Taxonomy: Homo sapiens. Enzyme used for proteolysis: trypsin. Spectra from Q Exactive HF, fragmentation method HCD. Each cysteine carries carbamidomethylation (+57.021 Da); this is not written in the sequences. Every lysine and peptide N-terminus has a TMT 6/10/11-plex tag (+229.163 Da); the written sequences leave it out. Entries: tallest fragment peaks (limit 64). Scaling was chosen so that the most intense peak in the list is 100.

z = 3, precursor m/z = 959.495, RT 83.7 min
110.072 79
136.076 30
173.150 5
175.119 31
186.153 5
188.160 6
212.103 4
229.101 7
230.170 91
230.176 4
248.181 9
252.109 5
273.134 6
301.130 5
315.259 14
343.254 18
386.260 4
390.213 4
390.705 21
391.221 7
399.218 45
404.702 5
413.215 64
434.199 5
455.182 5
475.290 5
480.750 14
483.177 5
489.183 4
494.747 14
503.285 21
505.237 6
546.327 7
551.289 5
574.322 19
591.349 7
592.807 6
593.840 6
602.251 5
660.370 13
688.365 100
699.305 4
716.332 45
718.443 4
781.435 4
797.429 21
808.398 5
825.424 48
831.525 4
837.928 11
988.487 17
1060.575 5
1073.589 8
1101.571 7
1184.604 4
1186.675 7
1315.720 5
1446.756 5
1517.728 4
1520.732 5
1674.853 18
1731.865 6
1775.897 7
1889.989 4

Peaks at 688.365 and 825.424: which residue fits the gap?
The gap amounts to 137.059; the matching residue is histidine (H) at residue mass 137.059.

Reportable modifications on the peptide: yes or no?
The answer is no.

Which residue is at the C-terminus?
R = arginine.

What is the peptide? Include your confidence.
* ICANHYITPMMELKPNAGSDR - firm, 99%

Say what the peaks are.
  175.119 y1
  434.199 y4
  505.237 y5
  716.332 y7
  1073.589 y8
  1186.675 y9
  593.840 y9(2+)
  1315.720 y10
  1446.756 y11
  1674.853 y13
  837.928 y13(2+)
  1775.897 y14
  343.254 b1
  503.285 b2
  574.322 b3
  688.365 b4
  825.424 b5
  413.215 b5(2+)
  988.487 b6
  494.747 b6(2+)
  1101.571 b7
  551.289 b7(2+)
  602.251 y6-NH3
  699.305 y7-NH3
  808.398 b5-NH3
  404.702 b5-NH3(2+)
  1184.604 b8-H2O
  592.807 b8-H2O(2+)
  315.259 a1
  475.290 a2
  546.327 a3
  660.370 a4
  797.429 a5
  212.103 PN internal
  229.101 PM internal
  252.109 NH internal
  273.134 HY-CO internal
  301.130 HY internal
  483.177 CANH internal
  489.183 PMME internal
  110.072 H immonium
  136.076 Y immonium
  230.170 whole tag